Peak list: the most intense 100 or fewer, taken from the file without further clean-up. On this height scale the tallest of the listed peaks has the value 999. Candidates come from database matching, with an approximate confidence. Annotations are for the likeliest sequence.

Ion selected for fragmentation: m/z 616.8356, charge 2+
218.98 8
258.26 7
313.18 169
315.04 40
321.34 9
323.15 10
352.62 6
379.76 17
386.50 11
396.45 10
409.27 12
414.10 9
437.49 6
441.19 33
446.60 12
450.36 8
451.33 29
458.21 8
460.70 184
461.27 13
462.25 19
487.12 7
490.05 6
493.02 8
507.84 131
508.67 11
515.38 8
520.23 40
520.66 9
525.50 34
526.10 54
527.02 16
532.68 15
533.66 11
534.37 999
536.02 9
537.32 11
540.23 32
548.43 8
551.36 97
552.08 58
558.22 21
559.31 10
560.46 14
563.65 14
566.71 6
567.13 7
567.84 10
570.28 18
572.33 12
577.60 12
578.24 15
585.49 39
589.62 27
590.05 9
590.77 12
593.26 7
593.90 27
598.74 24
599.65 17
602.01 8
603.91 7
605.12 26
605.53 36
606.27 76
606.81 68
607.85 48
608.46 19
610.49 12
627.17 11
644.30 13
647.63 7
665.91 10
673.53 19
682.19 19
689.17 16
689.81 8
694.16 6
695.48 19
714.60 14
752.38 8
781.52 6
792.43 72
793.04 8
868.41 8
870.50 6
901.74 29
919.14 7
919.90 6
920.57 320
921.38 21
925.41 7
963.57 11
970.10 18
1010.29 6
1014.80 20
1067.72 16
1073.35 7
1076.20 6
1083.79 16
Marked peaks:
| m/z | ion |
|---|---|
| 313.18 | y2+ |
| 441.19 | y3+ |
| 606.27 | b3+ |
| 792.43 | b4+ |
| 920.57 | b5+ |
| 921.38 | b5+ iso1 |
Proposed peptide: (tmtpro)-STIWQFF (prob. 0.90)
PTMs: a TMTpro tag on the N-terminus
Calculated mass: 1231.6562 Da
Explained intensity: 20%
Bonds covered: 3 of 6
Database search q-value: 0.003
Protein: C-Jun-amino-terminal kinase-interacting protein 3 (Mapk8ip3, Q9ESN9)
Location: 571-577
Taxon: Mus musculus
Order not fixed by the main ion series: S1-I3

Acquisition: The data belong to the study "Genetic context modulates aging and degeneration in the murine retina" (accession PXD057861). The sample derives from Mus musculus. Recorded for this sample: material: retina; mixed conditions: nine mouse strains at 4, 12 and 18 months, both sexes, plus pooled carrier channel. The protease used was trypsin. Fragmentation: CID; instrument: Orbitrap Eclipse. Fragment masses are of low resolution, good to about 0.5 m/z.